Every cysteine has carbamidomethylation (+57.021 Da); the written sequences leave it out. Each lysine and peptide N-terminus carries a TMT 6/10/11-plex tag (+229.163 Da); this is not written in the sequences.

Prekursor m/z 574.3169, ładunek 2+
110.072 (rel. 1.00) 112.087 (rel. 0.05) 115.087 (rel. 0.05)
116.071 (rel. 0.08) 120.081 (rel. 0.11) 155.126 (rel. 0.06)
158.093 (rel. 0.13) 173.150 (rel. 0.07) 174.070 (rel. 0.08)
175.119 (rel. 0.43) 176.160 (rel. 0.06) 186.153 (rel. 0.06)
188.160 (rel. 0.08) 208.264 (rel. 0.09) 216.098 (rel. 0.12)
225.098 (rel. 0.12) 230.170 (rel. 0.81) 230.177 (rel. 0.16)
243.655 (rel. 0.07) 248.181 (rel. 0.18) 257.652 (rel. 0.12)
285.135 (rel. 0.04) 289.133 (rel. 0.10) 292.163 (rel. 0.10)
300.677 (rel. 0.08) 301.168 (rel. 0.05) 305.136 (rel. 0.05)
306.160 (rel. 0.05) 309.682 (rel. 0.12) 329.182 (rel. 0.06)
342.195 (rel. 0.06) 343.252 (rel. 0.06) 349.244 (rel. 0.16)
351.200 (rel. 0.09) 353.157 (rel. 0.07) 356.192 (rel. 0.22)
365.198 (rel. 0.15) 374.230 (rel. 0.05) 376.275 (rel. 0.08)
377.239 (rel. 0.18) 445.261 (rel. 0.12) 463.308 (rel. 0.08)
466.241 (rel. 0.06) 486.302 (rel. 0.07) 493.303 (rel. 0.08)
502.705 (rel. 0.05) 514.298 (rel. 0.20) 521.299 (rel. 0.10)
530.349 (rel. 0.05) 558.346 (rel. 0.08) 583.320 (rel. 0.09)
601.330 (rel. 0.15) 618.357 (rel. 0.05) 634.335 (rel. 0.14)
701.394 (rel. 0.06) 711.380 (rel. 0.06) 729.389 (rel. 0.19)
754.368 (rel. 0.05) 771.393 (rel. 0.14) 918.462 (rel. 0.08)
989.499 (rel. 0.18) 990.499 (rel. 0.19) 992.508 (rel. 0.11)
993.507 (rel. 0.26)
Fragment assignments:
175.12 → y1
306.16 → y2
634.34 → y5
771.39 → y6
377.24 → b1
514.30 → b2
601.33 → b3
729.39 → b4
365.20 → b4^2+
158.09 → y1-17
289.13 → y2-17
754.37 → y6-17
583.32 → b3-18
711.38 → b4-18
356.19 → b4-18^2+
349.24 → a1
486.30 → a2
701.39 → a4
216.10 → int(SQ)
225.10 → int(HS)
329.18 → int(SQL)
353.16 → int(HSQ)
466.24 → int(HSQL)
110.07 → imm. H
112.09 → imm. R-17
120.08 → imm. F
230.17 → whole tag
Suggested sequence: FHSQLMR
P(correct): 99%
Mods: only the fixed ones | Formula: C48[13C]4H83N14[15N]O12S | Precursor error: +1.9 ppm | Intensity explained: 60% | Bonds covered: 6 of 6 | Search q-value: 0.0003 | From protein: Signal recognition particle 9 kDa protein (SRP9, P49458) | Protein positions: 65-71 | Organism: Homo sapiens | Neutral mass: 1146.619 Da | Residues whose order the peaks leave open: none

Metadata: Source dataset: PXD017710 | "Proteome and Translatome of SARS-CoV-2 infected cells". The sample was taken from Homo sapiens. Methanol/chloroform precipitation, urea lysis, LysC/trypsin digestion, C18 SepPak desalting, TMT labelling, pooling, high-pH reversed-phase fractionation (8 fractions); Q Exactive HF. Experimental condition: run type: fraction series; material: cells; fraction: 8. The enzyme used for digestion was trypsin. The peptide ions were fragmented by HCD; the mass spectrometer was Q Exactive HF.